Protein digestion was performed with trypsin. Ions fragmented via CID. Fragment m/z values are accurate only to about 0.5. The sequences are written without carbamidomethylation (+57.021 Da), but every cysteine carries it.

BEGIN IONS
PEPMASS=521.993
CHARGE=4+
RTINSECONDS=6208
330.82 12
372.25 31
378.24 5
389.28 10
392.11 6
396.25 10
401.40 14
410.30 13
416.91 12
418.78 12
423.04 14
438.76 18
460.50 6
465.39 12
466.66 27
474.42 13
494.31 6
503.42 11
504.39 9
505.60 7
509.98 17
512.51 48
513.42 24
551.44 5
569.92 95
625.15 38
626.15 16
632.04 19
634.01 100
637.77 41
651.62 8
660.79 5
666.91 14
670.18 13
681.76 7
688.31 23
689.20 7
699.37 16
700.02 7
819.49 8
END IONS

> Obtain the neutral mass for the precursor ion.
2083.943 Da, i.e. (m/z − 1.00728) × 4.

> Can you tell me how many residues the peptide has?
Its length is 18 residues.

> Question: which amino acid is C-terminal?
R, that is, arginine.

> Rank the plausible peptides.
SSGHDGFMQDFVLLNHDR(+10) (very strong, 99%)

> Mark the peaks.
y6^2 = 389.28, b8^2 = 410.30, y10^3 = 423.04, y7^2 = 438.76, b9-H2O^2 = 465.39, b9^2 = 474.42, y8^2 = 512.51, y4 = 551.44, y9^2 = 569.92, y10^2 = 634.01, y16^3 = 637.77, y17^3 = 666.91, b7-H2O = 670.18, b7 = 688.31, b7 iso1 = 689.20, y11^2 = 699.37, b8 = 819.49

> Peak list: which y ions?
y4, y6, y7, y8, y9, y10, y11, y16 and y17.

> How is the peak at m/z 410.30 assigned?
m/z 410.30 is identified as b8^2, representing the first 8 residues (SSGHDGFM), charge 2+.

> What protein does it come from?
Ribulose-5-phosphate reductase (tarJ, A0A0H3K5U9), residues 110 to 127.